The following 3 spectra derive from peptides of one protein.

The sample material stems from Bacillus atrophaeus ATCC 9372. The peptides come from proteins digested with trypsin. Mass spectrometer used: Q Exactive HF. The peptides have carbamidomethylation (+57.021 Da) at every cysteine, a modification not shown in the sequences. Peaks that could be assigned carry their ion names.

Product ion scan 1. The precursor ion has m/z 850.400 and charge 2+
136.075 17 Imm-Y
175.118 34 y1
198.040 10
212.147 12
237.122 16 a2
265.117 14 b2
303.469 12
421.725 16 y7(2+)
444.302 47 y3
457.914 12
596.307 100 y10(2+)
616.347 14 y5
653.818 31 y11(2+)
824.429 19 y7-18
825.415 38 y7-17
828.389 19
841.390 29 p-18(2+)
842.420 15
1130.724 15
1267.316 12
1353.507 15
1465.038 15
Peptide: YTEDTTFPEGDLRR
Conf.: 99%
Close rivals: nothing close

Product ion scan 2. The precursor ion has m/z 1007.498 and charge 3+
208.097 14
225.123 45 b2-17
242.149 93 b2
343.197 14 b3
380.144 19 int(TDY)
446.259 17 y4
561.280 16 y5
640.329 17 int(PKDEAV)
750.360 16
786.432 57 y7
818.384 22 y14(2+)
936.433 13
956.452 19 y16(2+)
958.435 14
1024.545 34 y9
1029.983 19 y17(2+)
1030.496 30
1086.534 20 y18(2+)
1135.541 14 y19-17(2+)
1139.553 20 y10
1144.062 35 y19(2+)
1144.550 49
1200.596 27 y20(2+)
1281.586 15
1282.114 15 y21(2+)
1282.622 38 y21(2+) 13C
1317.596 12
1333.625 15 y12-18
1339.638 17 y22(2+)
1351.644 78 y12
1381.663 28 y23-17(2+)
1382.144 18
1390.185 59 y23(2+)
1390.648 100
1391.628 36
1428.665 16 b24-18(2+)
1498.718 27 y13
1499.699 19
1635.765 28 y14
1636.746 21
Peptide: LQTDYIDLFYIHFPDDHTPKDEAVK
Conf.: 99%
Close rivals: nothing close

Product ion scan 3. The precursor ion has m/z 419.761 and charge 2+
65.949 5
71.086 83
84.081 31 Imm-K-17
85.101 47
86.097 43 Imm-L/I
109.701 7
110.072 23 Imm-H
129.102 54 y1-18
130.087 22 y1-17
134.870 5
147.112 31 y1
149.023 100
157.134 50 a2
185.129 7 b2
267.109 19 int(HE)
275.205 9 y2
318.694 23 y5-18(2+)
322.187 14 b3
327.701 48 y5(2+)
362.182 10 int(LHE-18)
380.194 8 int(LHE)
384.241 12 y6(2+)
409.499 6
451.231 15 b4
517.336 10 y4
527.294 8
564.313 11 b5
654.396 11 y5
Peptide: ALHELKK
Conf.: 99%
Close rivals: nothing close

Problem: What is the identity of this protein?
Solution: IolS (BATR1942_17900, A0ABM5M2W5).

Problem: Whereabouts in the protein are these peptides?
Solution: LQTDYIDLFYIHFPDDHTPKDEAVK (114-138), ALHELKK (139-145), YTEDTTFPEGDLRR (215-228).

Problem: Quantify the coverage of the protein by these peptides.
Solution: The protein has 310 residues and they cover 46 of them (15%).